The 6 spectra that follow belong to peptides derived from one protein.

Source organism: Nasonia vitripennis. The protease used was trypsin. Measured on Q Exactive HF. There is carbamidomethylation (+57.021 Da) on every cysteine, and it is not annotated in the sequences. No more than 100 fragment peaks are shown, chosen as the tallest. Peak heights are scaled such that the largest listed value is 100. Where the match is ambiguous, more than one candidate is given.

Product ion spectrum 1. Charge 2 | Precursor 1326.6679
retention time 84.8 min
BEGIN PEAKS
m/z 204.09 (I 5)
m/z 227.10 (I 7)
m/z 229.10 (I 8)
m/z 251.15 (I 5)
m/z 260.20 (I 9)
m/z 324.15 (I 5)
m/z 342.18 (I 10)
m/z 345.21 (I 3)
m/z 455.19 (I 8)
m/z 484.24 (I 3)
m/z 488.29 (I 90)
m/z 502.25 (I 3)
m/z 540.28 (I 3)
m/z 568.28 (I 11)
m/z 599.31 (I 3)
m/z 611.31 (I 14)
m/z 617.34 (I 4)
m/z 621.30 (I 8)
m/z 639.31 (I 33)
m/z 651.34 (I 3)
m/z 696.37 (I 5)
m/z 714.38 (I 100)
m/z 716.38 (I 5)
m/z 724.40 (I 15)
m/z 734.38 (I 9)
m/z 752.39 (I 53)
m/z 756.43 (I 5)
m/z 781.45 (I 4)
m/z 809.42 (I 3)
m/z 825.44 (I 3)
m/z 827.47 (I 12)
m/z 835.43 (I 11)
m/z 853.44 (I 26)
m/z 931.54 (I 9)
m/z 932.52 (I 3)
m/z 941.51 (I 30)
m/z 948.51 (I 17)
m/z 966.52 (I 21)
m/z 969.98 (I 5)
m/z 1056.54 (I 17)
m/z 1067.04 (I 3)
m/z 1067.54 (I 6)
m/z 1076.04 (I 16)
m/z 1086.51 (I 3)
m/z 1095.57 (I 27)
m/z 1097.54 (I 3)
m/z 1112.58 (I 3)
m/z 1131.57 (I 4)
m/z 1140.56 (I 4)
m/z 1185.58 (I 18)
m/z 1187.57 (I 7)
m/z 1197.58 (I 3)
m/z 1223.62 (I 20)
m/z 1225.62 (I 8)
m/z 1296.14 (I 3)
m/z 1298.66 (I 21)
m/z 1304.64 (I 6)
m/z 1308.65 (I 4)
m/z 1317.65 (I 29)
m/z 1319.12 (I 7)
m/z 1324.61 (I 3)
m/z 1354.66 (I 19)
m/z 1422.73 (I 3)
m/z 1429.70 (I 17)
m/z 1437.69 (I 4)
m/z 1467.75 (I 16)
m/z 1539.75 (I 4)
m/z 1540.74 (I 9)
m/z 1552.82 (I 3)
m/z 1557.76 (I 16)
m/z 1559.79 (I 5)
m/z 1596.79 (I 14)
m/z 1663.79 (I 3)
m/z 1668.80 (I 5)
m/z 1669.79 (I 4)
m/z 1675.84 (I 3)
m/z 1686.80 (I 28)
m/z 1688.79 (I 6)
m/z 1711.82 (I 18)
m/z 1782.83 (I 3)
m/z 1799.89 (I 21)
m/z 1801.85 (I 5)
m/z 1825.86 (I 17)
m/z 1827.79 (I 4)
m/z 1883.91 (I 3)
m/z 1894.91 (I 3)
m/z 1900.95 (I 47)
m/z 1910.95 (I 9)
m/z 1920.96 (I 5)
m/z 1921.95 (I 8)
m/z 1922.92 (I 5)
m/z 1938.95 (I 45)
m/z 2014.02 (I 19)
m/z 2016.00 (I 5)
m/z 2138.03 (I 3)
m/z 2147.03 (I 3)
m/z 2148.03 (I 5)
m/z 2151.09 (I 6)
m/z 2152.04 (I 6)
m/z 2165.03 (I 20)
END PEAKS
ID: TTGLEHLTLEQMLEDNLPEPMLK (very high)
Explained peaks: {"y2": 260.20, "y4": 488.29, "y5": 617.34, "y6": 714.38, "y7": 827.47, "y8": 941.51, "y9": 1056.54, "y10": 1185.58, "y11": 1298.66, "y12": 1429.70, "y13": 1557.76, "y14": 1686.80, "y15": 1799.89, "y16": 1900.95, "y17": 2014.02, "y18": 2151.09, "y18^2": 1076.04, "y19^2": 1140.56, "y21^2": 1225.62, "b5": 502.25, "b6": 639.31, "b7": 752.39, "b8": 853.44, "b9": 966.52, "b10": 1095.57, "b11": 1223.62, "b12": 1354.66, "b13": 1467.75, "b13^2": 734.38, "b14": 1596.79, "b15": 1711.82, "b16": 1825.86, "b17": 1938.95, "b17^2": 969.98, "b19": 2165.03, "y6-18": 696.37, "y13-18": 1539.75, "y13-17": 1540.74, "y14-18": 1668.80, "y14-17": 1669.79, "y16-17": 1883.91, "y18-18^2": 1067.04, "b5-18": 484.24, "b6-18": 621.30, "b8-18": 835.43, "b9-18": 948.51, "b19-18": 2147.03, "b19-17": 2148.03, "a6": 611.31, "a7": 724.40, "a8": 825.44, "a17": 1910.95, "precursor-18^2": 1317.65, "int(PE)": 227.10, "int(PM)": 229.10, "int(HL)": 251.15, "int(PEP)": 324.15, "int(PML)": 342.18, "int(PEPM)": 455.19, "int(PEPML)": 568.28, "y18-18^2 iso1": 1067.54}

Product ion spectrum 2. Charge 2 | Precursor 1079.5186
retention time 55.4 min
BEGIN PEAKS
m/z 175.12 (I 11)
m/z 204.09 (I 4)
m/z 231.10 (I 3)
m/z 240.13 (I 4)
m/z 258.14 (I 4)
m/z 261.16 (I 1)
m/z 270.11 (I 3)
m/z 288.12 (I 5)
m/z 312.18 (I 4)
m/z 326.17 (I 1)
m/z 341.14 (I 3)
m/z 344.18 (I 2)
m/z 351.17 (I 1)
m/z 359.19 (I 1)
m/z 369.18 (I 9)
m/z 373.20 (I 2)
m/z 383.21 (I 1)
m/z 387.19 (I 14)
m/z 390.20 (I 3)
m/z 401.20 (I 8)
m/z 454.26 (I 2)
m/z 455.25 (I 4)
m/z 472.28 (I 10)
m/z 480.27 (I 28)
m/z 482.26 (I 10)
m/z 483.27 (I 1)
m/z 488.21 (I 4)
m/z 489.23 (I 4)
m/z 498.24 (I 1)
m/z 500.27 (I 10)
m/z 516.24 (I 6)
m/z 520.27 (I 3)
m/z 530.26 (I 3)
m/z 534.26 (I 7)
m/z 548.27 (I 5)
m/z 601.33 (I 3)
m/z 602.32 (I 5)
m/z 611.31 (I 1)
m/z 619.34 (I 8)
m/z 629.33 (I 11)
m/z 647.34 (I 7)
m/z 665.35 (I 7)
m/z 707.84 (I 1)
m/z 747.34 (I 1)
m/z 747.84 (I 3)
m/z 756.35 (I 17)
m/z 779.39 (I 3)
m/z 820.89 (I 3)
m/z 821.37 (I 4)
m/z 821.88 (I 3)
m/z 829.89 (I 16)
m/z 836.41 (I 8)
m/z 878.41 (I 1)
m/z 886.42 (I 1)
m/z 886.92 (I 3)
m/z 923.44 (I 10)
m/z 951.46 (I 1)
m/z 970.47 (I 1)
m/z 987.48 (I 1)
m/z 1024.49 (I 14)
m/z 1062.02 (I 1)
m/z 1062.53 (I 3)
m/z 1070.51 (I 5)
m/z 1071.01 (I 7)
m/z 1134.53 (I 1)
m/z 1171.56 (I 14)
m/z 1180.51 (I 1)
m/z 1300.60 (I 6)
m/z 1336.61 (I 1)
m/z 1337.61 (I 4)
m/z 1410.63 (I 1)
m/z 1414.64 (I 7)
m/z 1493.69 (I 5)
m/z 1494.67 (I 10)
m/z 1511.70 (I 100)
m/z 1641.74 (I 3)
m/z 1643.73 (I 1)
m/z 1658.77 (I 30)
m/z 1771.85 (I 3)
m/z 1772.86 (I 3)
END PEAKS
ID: VGTEIFPNEFTSGNGQPAHR (very high)
Explained peaks: {"y1": 175.12, "y2": 312.18, "y4": 480.27, "y6": 665.35, "y7": 779.39, "y8": 836.41, "y9": 923.44, "y10": 1024.49, "y11": 1171.56, "y12": 1300.60, "y13": 1414.64, "y14": 1511.70, "y14^2": 756.35, "y15": 1658.77, "y15^2": 829.89, "y16": 1771.85, "y16^2": 886.42, "b3": 258.14, "b4": 387.19, "b5": 500.27, "b6": 647.34, "b9": 987.48, "b10": 1134.53, "b14": 1493.69, "y14-17": 1494.67, "y14-18^2": 747.34, "y14-17^2": 747.84, "y15-17": 1641.74, "y15-18^2": 820.89, "y15-17^2": 821.37, "b3-18": 240.13, "b4-18": 369.18, "b5-18": 482.26, "b6-18": 629.33, "a4": 359.19, "a5": 472.28, "a6": 619.34, "precursor-18^2": 1070.51, "precursor-17^2": 1071.01, "int(TE)": 231.10, "int(IF)": 261.16, "int(GTE-18)": 270.11, "int(GTE)": 288.12, "int(TEI-18)": 326.17, "int(PNE)": 341.14, "int(TEI)": 344.18, "int(EIF)": 390.20, "int(GTEI)": 401.20, "int(FPNE)": 488.21, "y16 iso1": 1772.86}

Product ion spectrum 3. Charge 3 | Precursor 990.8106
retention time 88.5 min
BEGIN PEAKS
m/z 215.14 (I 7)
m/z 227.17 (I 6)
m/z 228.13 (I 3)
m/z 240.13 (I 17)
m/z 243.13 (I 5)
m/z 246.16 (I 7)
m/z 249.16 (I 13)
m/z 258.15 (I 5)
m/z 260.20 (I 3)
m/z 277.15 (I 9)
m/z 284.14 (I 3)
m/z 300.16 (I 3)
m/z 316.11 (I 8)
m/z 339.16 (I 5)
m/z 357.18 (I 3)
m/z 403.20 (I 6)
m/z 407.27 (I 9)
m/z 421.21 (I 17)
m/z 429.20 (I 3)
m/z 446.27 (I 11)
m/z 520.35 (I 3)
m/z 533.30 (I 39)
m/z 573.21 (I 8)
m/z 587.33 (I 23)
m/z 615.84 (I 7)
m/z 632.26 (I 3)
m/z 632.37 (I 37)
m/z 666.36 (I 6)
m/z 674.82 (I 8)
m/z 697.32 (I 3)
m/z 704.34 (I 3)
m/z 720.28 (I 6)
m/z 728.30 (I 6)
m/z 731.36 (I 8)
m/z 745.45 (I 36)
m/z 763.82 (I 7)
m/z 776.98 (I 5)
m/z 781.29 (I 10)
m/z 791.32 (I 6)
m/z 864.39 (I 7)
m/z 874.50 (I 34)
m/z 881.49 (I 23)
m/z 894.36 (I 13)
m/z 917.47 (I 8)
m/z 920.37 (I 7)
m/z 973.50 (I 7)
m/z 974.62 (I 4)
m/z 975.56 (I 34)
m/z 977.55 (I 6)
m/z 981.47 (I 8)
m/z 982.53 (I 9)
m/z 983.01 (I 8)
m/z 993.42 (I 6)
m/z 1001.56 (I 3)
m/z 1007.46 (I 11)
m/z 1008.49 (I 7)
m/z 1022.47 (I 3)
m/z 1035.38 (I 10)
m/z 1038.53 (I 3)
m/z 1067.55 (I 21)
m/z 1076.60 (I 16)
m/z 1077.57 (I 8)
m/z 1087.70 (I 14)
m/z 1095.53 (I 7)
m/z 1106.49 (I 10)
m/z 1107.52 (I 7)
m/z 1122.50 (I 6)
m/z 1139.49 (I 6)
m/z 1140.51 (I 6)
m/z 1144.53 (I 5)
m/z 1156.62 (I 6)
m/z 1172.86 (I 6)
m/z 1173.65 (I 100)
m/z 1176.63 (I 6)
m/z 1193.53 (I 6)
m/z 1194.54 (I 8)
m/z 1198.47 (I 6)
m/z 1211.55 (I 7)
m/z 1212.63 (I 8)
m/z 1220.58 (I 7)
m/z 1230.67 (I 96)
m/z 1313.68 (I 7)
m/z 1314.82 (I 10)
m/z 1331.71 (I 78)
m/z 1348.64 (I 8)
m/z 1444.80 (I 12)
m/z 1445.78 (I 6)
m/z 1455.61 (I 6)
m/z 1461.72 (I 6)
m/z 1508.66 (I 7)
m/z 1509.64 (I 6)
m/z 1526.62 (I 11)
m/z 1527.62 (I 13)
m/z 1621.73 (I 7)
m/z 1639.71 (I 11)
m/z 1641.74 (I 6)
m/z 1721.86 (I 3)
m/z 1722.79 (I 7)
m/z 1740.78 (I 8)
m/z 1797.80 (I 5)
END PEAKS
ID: EKYPWCEFAEDALTGPTTELVSSLAR (very high)
Explained peaks: {"y2": 246.16, "y4": 446.27, "y5": 533.30, "y6": 632.37, "y7": 745.45, "y8": 874.50, "y9": 975.56, "y10": 1076.60, "y11": 1173.65, "y11^2": 587.33, "y12": 1230.67, "y12^2": 615.84, "y13": 1331.71, "y13^2": 666.36, "y14": 1444.80, "b2": 258.15, "b3": 421.21, "b5": 704.34, "b6": 864.39, "b7": 993.42, "b11": 1455.61, "b11^2": 728.30, "b12": 1526.62, "b12^2": 763.82, "b13": 1639.71, "b14": 1740.78, "b15": 1797.80, "y11-17": 1156.62, "y24-17^2": 1348.64, "b2-18": 240.13, "b3-18": 403.20, "int(LT)": 215.14, "int(EL)": 243.13, "int(PW)": 284.14, "int(DAL)": 300.16, "int(AED)": 316.11, "int(TGPT)": 357.18, "int(EDAL)": 429.20, "int(PWCE)": 573.21, "int(PWCEF)": 720.28, "int(PWCEFA)": 791.32, "b12 iso1": 1527.62}

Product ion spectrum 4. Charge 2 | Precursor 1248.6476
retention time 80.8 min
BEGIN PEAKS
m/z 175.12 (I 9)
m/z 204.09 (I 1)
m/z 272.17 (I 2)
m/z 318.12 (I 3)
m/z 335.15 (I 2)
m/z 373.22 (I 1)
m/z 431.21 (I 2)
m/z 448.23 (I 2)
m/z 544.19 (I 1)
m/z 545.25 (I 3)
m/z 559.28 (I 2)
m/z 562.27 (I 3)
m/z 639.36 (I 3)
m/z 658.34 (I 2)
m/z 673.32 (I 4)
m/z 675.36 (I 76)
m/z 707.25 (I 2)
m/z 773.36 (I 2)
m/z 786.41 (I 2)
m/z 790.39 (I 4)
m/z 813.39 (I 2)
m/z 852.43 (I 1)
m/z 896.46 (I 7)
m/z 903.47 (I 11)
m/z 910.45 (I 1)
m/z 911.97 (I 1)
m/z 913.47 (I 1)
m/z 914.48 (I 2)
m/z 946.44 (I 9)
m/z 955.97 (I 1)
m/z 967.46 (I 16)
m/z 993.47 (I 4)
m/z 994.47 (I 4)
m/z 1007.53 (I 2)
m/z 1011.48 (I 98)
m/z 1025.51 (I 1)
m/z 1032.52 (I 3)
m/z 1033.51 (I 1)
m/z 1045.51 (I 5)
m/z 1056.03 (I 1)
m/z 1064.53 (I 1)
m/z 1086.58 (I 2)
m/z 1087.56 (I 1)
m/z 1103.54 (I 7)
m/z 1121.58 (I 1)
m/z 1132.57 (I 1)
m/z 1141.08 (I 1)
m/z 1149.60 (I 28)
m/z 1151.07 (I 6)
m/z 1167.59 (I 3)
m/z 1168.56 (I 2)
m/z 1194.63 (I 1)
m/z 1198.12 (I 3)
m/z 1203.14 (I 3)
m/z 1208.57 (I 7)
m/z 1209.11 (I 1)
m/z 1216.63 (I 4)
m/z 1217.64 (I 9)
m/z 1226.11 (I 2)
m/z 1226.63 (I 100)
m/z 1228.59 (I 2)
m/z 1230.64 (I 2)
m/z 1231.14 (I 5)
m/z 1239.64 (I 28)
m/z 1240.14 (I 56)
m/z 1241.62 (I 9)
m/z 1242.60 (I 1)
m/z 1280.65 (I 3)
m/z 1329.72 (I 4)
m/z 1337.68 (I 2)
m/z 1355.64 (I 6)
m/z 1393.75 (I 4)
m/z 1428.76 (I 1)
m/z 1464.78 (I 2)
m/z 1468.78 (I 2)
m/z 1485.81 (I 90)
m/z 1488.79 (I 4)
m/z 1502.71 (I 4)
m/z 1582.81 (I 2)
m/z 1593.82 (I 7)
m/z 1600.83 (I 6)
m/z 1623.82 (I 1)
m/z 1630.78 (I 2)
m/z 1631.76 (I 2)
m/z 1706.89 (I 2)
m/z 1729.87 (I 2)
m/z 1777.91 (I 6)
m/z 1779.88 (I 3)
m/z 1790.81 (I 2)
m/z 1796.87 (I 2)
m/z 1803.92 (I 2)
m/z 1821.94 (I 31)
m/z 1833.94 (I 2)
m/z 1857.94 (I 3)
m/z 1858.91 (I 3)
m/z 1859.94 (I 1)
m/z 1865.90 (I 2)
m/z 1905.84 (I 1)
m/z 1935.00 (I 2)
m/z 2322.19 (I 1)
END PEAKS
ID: TPGLNRQEDGVLIAEIDLNLCR (very high)
Explained peaks: {"y1": 175.12, "y2": 335.15, "y3": 448.23, "y4": 562.27, "y5": 675.36, "y6": 790.39, "y7": 903.47, "y8": 1032.52, "y9": 1103.54, "y10": 1216.63, "y11": 1329.72, "y12": 1428.76, "y13": 1485.81, "y14": 1600.83, "y15": 1729.87, "y16": 1857.94, "y17^2": 1007.53, "y18^2": 1064.53, "y20^2": 1149.60, "y21^2": 1198.12, "b6": 639.36, "b8": 896.46, "b9": 1011.48, "b11": 1167.59, "b12": 1280.65, "b13": 1393.75, "b14": 1464.78, "b15": 1593.82, "b16": 1706.89, "b17": 1821.94, "b18": 1935.00, "b21": 2322.19, "y2-17": 318.12, "y3-17": 431.21, "y4-17": 545.25, "y5-17": 658.34, "y6-17": 773.36, "y13-17": 1468.78, "y14-18": 1582.81, "y18-17^2": 1056.03, "y20-17^2": 1141.08, "b9-18": 993.47, "b9-17": 994.47, "b17-18": 1803.92, "precursor-18^2": 1239.64, "precursor-17^2": 1240.14}

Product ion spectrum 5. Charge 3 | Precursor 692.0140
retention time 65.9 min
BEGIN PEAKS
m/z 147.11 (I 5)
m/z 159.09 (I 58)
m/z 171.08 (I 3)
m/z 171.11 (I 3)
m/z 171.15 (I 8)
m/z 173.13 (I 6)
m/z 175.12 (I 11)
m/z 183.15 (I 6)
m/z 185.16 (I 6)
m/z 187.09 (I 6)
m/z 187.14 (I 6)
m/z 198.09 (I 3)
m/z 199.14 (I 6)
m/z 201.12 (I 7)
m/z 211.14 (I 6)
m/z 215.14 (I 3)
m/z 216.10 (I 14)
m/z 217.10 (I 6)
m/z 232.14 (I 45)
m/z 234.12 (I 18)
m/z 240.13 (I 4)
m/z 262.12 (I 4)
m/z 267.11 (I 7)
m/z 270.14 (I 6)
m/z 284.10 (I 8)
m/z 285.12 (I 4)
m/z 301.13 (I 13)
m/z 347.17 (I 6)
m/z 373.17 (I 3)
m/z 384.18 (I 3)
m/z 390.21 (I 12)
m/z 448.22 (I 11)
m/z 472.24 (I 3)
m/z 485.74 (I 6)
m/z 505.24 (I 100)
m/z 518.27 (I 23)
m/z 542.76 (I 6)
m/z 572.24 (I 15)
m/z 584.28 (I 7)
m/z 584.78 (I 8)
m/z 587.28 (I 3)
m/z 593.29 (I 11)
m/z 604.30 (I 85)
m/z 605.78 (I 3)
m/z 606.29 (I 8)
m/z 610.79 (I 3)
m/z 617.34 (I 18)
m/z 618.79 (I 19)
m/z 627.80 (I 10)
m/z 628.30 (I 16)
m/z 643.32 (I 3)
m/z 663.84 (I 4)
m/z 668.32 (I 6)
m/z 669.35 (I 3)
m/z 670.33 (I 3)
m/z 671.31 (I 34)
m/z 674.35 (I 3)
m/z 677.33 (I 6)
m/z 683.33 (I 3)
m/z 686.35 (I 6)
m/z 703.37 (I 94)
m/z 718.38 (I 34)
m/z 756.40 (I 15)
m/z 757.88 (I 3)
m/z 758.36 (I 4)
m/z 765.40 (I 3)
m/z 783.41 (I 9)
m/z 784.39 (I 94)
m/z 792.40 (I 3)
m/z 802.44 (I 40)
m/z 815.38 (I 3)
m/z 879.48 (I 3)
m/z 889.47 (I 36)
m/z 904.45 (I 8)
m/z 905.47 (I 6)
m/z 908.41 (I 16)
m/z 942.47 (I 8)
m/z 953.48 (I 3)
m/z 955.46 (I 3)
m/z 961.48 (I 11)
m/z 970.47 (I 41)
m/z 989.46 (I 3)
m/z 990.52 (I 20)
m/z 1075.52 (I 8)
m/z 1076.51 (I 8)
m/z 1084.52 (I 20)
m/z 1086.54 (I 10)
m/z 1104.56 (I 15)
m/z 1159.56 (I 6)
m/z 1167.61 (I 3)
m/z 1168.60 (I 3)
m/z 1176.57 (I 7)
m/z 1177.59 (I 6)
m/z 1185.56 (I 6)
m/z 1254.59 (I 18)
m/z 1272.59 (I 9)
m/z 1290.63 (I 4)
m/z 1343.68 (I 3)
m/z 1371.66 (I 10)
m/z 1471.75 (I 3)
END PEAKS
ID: DRNGEVLWNTSVVVGTDGR (very high)
Explained peaks: {"y1": 175.12, "y2": 232.14, "y3": 347.17, "y4": 448.22, "y5": 505.24, "y6": 604.30, "y7": 703.37, "y8": 802.44, "y9": 889.47, "y10": 990.52, "y11": 1104.56, "y12": 1290.63, "b5": 572.24, "b6": 671.31, "b7": 784.39, "b8": 970.47, "b8^2": 485.74, "b9": 1084.52, "b9^2": 542.76, "b10": 1185.56, "b10^2": 593.29, "b11": 1272.59, "b12": 1371.66, "y4-17^2": 216.10, "b10-18^2": 584.28, "b11-18": 1254.59, "b11-18^2": 627.80, "b12-18^2": 677.33, "a6": 643.32, "a7": 756.40, "a8": 942.47, "int(VV-28)": 171.15, "int(VV)": 199.14, "int(WN)": 301.13, "int(VGTD)": 373.17, "immonium W": 159.09, "b10-18^2 iso1": 584.78}

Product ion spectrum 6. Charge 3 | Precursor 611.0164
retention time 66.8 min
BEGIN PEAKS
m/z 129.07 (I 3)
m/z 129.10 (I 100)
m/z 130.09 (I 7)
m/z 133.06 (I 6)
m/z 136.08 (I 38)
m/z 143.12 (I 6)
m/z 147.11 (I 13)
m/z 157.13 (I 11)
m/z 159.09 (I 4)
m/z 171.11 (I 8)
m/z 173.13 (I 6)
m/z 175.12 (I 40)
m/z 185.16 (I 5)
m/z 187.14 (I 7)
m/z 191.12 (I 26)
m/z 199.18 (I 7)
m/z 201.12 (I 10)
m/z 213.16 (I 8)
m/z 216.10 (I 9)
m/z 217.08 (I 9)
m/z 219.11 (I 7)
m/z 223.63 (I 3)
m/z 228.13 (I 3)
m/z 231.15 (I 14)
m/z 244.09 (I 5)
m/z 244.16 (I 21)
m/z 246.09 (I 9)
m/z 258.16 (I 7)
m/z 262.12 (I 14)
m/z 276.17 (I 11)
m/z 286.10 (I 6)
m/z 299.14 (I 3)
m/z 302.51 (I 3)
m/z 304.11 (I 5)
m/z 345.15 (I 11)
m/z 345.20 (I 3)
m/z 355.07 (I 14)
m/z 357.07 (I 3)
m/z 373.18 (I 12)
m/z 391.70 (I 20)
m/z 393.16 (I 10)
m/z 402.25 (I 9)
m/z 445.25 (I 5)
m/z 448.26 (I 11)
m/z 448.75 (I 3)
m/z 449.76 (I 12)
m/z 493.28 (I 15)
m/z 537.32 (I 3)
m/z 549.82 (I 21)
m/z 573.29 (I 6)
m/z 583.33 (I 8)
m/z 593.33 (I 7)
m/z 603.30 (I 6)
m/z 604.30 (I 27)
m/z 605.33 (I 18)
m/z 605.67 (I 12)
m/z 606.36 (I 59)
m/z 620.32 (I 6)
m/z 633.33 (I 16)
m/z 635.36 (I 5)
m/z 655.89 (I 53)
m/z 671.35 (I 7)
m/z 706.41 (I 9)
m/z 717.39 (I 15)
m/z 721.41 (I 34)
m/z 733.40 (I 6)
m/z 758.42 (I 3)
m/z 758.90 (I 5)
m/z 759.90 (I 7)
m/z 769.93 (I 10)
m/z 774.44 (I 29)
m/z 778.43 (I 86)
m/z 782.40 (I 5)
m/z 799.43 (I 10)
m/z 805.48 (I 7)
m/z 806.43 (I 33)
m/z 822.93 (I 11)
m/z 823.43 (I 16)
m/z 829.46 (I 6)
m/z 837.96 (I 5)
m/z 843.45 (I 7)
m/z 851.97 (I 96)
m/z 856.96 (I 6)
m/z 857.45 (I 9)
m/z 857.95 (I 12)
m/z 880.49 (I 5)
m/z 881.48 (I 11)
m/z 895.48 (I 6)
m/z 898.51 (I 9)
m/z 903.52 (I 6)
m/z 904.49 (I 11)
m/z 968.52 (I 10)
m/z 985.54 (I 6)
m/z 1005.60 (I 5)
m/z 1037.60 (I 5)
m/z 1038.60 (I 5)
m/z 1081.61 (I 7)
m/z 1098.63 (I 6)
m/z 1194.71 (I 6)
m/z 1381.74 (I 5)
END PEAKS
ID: KFNMVIISPILERDR (very high)
Explained peaks: {"y1": 175.12, "y3^2": 223.63, "y7": 898.51, "y7^2": 449.76, "y8": 985.54, "y8^2": 493.28, "y9": 1098.63, "y9^2": 549.82, "y10^2": 606.36, "y11^2": 655.89, "y12^2": 721.41, "y13^2": 778.43, "y14^2": 851.97, "b2": 276.17, "b5": 620.32, "b6": 733.40, "y5-17": 671.35, "y7-18": 880.49, "y7-17": 881.48, "y8-17": 968.52, "y9-17": 1081.61, "y13-17^2": 769.93, "y14-17^2": 843.45, "b2-18": 258.16, "b3-17": 373.18, "b5-17": 603.30, "b7-17": 829.46, "int(IS-28)": 173.13, "int(VI-28)": 185.16, "int(IS)": 201.12, "int(VI)": 213.16, "int(NM)": 246.09, "int(FN)": 262.12, "int(FNM)": 393.16}

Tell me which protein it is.
Beta-ureidopropionase (100114526, A0A7M7G229).

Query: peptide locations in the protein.
TTGLEHLTLEQMLEDNLPEPMLK (9-31), EKYPWCEFAEDALTGPTTELVSSLAR (136-161), KFNMVIISPILERDR (162-176), DRNGEVLWNTSVVVGTDGR (175-193), VGTEIFPNEFTSGNGQPAHR (293-312), TPGLNRQEDGVLIAEIDLNLCR (331-352).

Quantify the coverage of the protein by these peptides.
They cover 32% of the protein, 123 of its 388 residues.